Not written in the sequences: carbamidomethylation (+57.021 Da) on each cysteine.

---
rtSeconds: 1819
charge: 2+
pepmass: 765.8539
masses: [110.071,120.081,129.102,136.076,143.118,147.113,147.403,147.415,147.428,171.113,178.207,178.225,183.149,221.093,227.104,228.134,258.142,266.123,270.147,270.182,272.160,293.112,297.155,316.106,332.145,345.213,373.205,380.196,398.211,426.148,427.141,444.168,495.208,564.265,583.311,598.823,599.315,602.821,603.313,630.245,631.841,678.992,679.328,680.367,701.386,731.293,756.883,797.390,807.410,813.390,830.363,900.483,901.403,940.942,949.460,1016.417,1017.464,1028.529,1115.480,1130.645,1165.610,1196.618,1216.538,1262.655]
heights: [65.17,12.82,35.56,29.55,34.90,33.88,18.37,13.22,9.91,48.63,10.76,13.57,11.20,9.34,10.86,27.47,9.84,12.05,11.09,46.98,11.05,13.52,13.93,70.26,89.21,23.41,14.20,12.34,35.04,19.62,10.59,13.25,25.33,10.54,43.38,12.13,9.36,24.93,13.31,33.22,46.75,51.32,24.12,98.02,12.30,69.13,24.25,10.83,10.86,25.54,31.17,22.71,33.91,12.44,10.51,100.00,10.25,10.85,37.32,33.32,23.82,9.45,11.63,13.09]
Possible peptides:
1. VAGSTVDAVTWQHC, almost certain
Elemental formula: C65H99N19O22S
Calculated mass: 1529.6933 Da
Bond coverage: 11 of 13
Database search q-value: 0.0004
Observed mass: 1529.693 Da
Specificity: one end was not made by the enzyme
Labelled peaks: 110.071: imm(H), 143.118: a2, 171.113: b2, 228.134: b3, 272.160: int(AVT), 297.155: b4-H2O, 316.106: y2, 398.211: b5-H2O, 426.148: y3-H2O, 427.141: y3-NH3, 444.168: y3, 630.245: y4, 731.293: y5, 830.363: y6, 901.403: y7, 1016.417: y8, 1115.480: y9, 1216.538: y10

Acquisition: Conditions of this sample: run type: standard; material: synthetic tryptic peptide pool. Instrument: Orbitrap Fusion ETD (fragmentation by HCD). Material: synthetic peptides.